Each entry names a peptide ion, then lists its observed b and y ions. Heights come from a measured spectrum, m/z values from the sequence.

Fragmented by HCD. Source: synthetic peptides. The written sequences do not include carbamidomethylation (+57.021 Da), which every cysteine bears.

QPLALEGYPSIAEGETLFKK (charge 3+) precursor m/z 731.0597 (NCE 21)
147.113 (2) <y1>
226.119 (1) <b2>
275.208 (2) <y2>
339.203 (2) <b3>
476.261 (2) <y8^2>
511.779 (3) <y9^2>
660.364 (19) <y12^2>
741.896 (7) <y13^2>
770.406 (66) <y14^2>
822.472 (4) <y7>
834.928 (100) <y15^2>
872.451 (4) <b8>
891.470 (57) <y16^2>
926.988 (16) <y17^2>
951.515 (4) <y8>
983.530 (8) <y18^2>
1022.552 (5) <y9>

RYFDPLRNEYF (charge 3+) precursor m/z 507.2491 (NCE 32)
166.086 (44) <y1>
320.172 (3) <b2>
329.150 (4) <y2>
467.240 (7) <b3>
474.756 (4) <b7^2>
531.778 (12) <b8^2>
596.299 (100) <b9^2>
677.831 (20) <b10^2>
679.320 (2) <b5>
728.336 (4) <y5>
792.404 (3) <b6>
938.473 (1) <y7>

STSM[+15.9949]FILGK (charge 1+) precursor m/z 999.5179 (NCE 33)
147.113 (12) <y1>
189.087 (9) <b2>
204.134 (36) <y2>
276.119 (10) <b3>
317.218 (100) <y3>
423.154 (59) <b4>
430.302 (72) <y4>
570.223 (96) <b5>
577.371 (45) <y5>
683.307 (35) <b6>
724.406 (7) <y6>
796.391 (12) <b7>
811.438 (9) <y7>

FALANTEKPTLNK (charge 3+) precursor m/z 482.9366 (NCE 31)
131.081 (2) <y2^2>
147.113 (24) <y1>
219.113 (42) <b2>
261.156 (15) <y2>
332.197 (8) <b3>
374.240 (3) <y3>
403.234 (7) <b4>
465.766 (8) <y8^2>
522.788 (33) <y9^2>
537.285 (7) <b10^2>
558.306 (67) <y10^2>
572.340 (30) <y5>
614.848 (100) <y11^2>
650.367 (62) <y12^2>
700.435 (11) <y6>
829.478 (11) <y7>
930.525 (10) <y8>
1044.568 (10) <y9>
1115.605 (7) <y10>

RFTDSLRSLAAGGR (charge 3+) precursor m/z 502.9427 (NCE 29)
175.119 (6) <y1>
289.162 (3) <y3>
360.199 (6) <y4>
394.230 (1) <y8^2>
405.224 (1) <b3>
431.236 (11) <y5>
438.738 (11) <b7^2>
450.772 (1) <y9^2>
482.254 (3) <b8^2>
494.288 (100) <y10^2>
520.251 (39) <b4>
538.796 (2) <b9^2>
544.320 (5) <y6>
551.802 (2) <y11^2>
574.315 (4) <b10^2>
602.326 (5) <y12^2>
607.283 (4) <b5>
609.833 (6) <b11^2>
631.352 (10) <y7>
638.344 (6) <b12^2>
666.855 (10) <b13^2>
675.860 (16) <y13^2>
720.367 (2) <b6>

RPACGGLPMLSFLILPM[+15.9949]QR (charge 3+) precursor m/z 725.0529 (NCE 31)
175.119 (34) <y1>
243.118 (44) <b4^2>
405.208 (45) <b8^2>
470.728 (9) <b9^2>
527.270 (17) <b10^2>
547.266 (100) <y4>
570.786 (28) <b11^2>
644.320 (16) <b12^2>
660.350 (67) <y5>
700.862 (16) <b13^2>
712.356 (55) <b7>
773.434 (58) <y6>
940.449 (42) <b9>
1053.533 (13) <b10>
1140.565 (16) <b11>
1287.634 (19) <b12>

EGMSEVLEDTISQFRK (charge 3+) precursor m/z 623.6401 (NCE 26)
147.113 (1) <y1>
187.071 (7) <b2>
303.214 (1) <y2>
318.112 (2) <b3>
333.190 (2) <y5^2>
389.732 (1) <y6^2>
440.256 (4) <y7^2>
450.282 (2) <y3>
497.769 (7) <y8^2>
562.291 (25) <y9^2>
578.341 (3) <y4>
618.833 (86) <y10^2>
665.373 (12) <y5>
668.367 (100) <y11^2>
732.888 (46) <y12^2>
776.404 (81) <y13^2>
778.457 (3) <y6>
841.925 (11) <y14^2>
870.435 (8) <y15^2>
879.505 (4) <y7>
994.532 (6) <y8>
1123.574 (4) <y9>
1236.658 (1) <y10>